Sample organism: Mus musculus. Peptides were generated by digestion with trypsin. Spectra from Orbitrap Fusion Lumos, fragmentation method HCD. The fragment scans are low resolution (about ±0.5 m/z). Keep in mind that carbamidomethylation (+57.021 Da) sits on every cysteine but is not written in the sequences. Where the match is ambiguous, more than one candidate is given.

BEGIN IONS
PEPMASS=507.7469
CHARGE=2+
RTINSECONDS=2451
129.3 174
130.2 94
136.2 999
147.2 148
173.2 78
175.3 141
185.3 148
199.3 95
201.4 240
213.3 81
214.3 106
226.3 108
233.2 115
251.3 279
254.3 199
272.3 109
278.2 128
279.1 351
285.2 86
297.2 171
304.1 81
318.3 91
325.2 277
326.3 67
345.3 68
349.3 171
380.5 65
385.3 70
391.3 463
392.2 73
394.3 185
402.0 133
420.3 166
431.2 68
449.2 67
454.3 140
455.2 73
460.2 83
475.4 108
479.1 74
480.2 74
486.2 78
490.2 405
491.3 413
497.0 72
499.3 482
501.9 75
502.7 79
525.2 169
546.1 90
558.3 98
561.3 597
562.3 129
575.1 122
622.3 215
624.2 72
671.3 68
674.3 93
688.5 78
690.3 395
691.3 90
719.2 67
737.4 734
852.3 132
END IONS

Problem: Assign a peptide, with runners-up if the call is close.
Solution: (pyro)-QAAAEAVSER, 99%

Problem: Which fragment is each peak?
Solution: 175.3: y1; 226.3: a3; 254.3: b3; 297.2: a4; 304.1: y2; 325.2: b4; 391.3: y3; 392.2: y3 M+1; 454.3: b5; 490.2: y4; 525.2: b6; 561.3: y5; 562.3: y5 M+1; 690.3: y6; 691.3: y6 M+1

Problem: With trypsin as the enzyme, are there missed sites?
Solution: It has none.

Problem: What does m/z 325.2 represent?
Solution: The peak at m/z 325.2 is b4: the first 4 residues (QAAA), charge 1+.